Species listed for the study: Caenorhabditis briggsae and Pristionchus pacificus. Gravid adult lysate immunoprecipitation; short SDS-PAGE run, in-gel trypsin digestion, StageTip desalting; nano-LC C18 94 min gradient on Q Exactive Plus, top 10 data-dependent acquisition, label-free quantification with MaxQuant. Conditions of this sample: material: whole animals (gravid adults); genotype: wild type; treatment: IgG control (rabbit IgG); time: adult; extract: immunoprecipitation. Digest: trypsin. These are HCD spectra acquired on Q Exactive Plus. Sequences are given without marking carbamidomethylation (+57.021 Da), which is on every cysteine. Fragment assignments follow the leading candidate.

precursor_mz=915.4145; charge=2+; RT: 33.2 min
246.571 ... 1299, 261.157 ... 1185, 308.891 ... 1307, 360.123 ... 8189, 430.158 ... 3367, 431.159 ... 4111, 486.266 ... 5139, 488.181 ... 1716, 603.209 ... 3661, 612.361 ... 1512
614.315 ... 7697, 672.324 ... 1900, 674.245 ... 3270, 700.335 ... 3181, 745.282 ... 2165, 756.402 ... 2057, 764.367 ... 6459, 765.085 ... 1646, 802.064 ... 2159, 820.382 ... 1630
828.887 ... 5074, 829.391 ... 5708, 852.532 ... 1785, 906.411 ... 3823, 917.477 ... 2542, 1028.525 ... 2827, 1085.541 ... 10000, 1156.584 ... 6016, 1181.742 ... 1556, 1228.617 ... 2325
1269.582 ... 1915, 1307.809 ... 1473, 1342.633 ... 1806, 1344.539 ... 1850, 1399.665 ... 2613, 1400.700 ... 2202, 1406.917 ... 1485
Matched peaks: {"y2": 261.157, "b3": 360.123, "b4": 431.159, "y4": 486.266, "b5": 488.181, "b6": 603.209, "y13^2": 614.315, "b7": 674.245, "y15^2": 700.335, "b8": 745.282, "y7": 756.402, "y17^2": 764.367, "y18-NH3^2": 820.382, "y18^2": 828.887, "y18^2 13C": 829.391, "p-H2O^2": 906.411, "y10": 1028.525, "y11": 1085.541, "y12": 1156.584, "y14": 1342.633, "y15": 1399.665}
Candidate: [+42.0106]-MEGAGDAAGGSQGGRPQNK
Certainty: confident
Elemental formula: C71H116N26O29S | Matched intensity: 74% | Cleavages seen: 12 of 18 | Source protein: V-SNARE coiled-coil homology domain-containing protein (WBGene00304499, A0A8R1ZBU8) | Species: Pristionchus pacificus | Order not shown by the fragments: G10-Q12, G13-R15, P16-Q17, N18-K19